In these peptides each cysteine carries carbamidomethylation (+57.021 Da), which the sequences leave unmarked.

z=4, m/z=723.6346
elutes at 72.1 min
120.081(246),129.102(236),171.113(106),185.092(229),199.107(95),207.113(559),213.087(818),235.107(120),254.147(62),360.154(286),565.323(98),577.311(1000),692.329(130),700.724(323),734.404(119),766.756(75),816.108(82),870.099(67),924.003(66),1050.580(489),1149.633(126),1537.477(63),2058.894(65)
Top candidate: SFPDFPTPGVVFRDISPVLKDPASFR
Estimated probability: 0.90
Formula: C136H203N33O37; Calculated mass: 2890.5018 Da; Share of listed intensity explained: 91%; Taxon: Homo sapiens; Neutral mass: 2890.509 Da
Marked peaks: y5 at 577.311, internal PD at 213.087, a2 at 207.113, y19++ at 1050.580, y19+++ at 700.724, internal FPD at 360.154, imm. F at 120.081, internal SP at 185.092, y6 at 692.329, y21++ at 1149.633, b2 at 235.107, y20+++ at 734.404, internal PT-CO at 171.113, y10++ at 565.323, internal PT at 199.107, y21+++ at 766.756, y16++ at 924.003, internal PGV at 254.147

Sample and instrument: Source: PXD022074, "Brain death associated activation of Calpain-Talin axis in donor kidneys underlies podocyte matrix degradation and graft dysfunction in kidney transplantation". Source organism: Homo sapiens. The sample: run type: fraction series; material: kidney cortex biopsy, pooled; fraction: gel slice 20. Digestion: trypsin. Instrument for these spectra: Q Exactive HF.